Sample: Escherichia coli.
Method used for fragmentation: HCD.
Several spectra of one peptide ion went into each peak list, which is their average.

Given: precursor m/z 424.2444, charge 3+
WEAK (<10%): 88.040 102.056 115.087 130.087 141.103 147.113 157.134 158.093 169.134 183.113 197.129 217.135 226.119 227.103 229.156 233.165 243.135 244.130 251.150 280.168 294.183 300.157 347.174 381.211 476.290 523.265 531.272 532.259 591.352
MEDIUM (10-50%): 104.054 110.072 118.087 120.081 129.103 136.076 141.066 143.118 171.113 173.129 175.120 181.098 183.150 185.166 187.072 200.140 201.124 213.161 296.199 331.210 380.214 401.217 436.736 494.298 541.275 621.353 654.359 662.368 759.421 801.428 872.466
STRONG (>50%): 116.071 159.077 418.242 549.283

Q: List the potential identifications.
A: ISLPTPIMSGVR 0.99

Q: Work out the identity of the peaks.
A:
104.054,immonium M
158.093,y1-NH3
173.129,a2
175.120,y1
183.113,b2-H2O
201.124,b2
226.119,SGV-H2O internal
244.130,SGV internal
296.199,b3-H2O
331.210,y3
380.214,y7++
401.217,y4-NH3
418.242,y4
494.298,b5-H2O
531.272,y5-H2O
532.259,y5-NH3
549.283,y5
591.352,b6-H2O
662.368,y6
759.421,y7

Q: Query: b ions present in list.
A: b2.

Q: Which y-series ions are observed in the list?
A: y1, y3, y4, y5, y6 and y7.

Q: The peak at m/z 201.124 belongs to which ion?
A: m/z 201.124 = b2; the first 2 residues (IS), charge 1+.